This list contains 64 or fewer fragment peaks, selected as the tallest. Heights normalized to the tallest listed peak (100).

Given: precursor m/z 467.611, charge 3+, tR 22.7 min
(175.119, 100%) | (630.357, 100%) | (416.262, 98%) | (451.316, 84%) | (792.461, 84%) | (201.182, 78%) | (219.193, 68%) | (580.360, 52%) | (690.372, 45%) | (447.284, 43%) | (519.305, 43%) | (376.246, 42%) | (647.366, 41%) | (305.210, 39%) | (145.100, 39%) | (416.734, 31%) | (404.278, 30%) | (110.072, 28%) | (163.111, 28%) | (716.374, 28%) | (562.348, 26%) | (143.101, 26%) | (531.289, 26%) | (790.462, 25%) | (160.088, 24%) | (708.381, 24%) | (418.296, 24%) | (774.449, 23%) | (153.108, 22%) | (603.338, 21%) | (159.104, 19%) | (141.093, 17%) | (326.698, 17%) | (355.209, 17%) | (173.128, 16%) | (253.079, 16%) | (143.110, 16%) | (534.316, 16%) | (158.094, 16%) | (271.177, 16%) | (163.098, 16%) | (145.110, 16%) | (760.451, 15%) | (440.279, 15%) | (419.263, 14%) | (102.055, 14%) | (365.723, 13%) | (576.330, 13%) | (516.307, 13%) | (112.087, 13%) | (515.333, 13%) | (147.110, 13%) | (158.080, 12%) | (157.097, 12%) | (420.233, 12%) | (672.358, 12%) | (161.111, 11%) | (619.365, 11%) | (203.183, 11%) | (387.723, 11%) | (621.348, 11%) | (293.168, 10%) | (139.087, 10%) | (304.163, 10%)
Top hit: (+304.21)-AASSSLEK(+304.21), probability 0.50; else (+304.21)-AASSSIEK(+304.21), probability 0.50
Precursor neutral mass: 1399.811 Da
Fragment ions (top candidate):
ion	m/z
imm. E	102.055
whole tag	305.210
b1	376.246
b2	447.284
y1	451.316
b3-H2O	516.307
b3	534.316
y2-H2O	562.348
y2	580.360
b4-H2O	603.338
b4	621.348
b5-H2O	690.372
b5	708.381

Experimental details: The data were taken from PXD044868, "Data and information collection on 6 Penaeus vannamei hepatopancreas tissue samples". The specimen is from Penaeus vannamei. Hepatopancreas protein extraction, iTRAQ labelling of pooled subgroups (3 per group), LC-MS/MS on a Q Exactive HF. The sample: material: hepatopancreas; treatment: white spot syndrome virus infection; time: 12 h post infection. Protein cleavage by trypsin. Acquisition was done on Q Exactive HF.